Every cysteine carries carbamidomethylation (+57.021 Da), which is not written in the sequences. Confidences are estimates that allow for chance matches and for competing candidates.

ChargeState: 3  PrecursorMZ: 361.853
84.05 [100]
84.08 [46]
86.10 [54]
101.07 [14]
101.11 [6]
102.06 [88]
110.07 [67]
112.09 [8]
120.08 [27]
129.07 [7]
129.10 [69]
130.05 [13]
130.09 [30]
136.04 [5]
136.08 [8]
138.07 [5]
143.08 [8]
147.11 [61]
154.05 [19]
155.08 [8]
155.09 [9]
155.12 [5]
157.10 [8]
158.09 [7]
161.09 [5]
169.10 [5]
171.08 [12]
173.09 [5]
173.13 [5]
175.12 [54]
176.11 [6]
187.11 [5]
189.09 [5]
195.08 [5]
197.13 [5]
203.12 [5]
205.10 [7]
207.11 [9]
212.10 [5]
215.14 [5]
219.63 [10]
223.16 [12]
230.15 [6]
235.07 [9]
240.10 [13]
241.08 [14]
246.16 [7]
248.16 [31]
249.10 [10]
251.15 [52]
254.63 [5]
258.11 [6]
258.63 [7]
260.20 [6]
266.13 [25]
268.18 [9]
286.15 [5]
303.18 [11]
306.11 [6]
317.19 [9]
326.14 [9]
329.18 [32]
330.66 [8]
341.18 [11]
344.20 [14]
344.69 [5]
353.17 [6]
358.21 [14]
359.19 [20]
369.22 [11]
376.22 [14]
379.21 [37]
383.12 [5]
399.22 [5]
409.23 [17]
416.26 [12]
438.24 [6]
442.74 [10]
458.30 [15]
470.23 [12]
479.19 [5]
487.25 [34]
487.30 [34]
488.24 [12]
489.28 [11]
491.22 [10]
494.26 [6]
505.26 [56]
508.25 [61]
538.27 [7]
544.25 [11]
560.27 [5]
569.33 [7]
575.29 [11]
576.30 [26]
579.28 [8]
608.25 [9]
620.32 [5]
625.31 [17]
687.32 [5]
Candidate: HLQEAEQTK
Confidence: 99%
Modifications: none
Chemical formula: C45H74N14O17
Calculated mass: 1082.5356 Da
Backbone bonds with an ion: 7 of 8
Organism: Homo sapiens
Precursor neutral mass: 1082.537 Da
Ion assignments: 84.05 (imm E-H2O); 84.08 (imm K-NH3); 86.10 (imm L/I); 101.07 (imm Q); 101.11 (imm K); 102.06 (imm E); 110.07 (imm H); 129.10 (y1-H2O); 130.09 (y1-NH3); 147.11 (y1); 223.16 (a2); 230.15 (y2-H2O); 248.16 (y2); 251.15 (b2); 254.63 (b4 2+); 358.21 (y3-H2O); 359.19 (y3-NH3); 376.22 (y3); 379.21 (b3); 487.25 (y4-H2O); 505.26 (y4); 508.25 (b4); 576.30 (y5); 579.28 (b5)

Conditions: The biological source of the sample is Homo sapiens. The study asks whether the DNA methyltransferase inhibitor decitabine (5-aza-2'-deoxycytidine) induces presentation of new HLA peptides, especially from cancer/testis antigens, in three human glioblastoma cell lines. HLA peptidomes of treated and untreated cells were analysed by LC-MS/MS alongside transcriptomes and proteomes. Fragmentation was carried out by HCD.